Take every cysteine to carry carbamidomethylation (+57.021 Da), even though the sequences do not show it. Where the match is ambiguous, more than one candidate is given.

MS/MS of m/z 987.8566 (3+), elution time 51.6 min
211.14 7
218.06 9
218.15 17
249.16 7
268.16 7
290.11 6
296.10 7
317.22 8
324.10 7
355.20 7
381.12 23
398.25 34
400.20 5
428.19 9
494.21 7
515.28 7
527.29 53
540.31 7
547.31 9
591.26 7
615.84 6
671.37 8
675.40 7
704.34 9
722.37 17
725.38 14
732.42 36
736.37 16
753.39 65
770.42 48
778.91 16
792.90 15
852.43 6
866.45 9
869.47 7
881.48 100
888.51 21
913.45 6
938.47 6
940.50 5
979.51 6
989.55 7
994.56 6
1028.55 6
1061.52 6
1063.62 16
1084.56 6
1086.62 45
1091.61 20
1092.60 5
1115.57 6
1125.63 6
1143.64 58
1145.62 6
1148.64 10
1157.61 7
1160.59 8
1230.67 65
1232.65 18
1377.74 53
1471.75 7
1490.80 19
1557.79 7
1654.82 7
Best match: AGLREPEKPIGCYLFSGPTGVGKTEVAK
P(correct): 99%
Chemical formula: C132H213N35O40S | Theoretical neutral mass: 2960.5430 Da | Share of listed intensity explained: 77% | Backbone bonds with an ion: 18 of 27 | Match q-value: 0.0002 | Precursor neutral mass: 2960.548 Da
Explained peaks: 211.14 internal PI; 218.06 internal GC; 218.15 y2; 268.16 internal PIG; 296.10 internal CY-CO; 317.22 y3; 324.10 internal CY; 355.20 internal PEK; 381.12 internal GCY; 398.25 b4; 428.19 internal PIGC; 527.29 b5; 540.31 internal PTGVGK; 547.31 y5; 591.26 internal PIGCY; 615.84 y13²⁺; 675.40 y6; 704.34 internal PIGCYL; 732.42 y7; 736.37 b13²⁺; 753.39 b7; 792.90 b14²⁺; 866.45 b15²⁺; 881.48 b8; 888.51 y9; 938.47 b17²⁺; 989.55 y10; 1063.62 a10; 1086.62 y11; 1091.61 b10; 1115.57 b21²⁺; 1125.63 y12-H2O; 1143.64 y12; 1148.64 b11; 1160.59 y22-H2O²⁺; 1230.67 y13; 1377.74 y14; 1471.75 b13; 1490.80 y15

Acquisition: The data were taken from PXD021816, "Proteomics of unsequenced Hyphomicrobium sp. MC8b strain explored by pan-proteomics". The sample was prepared from Hyphomicrobium sp. MC8b. Sample details: strain: MC8b; material: cells; medium: mineral minimal medium; time: exponential phase; genome: PRJEB40967. The peptides come from proteins digested with trypsin. The mass spectrometer was Q Exactive HF.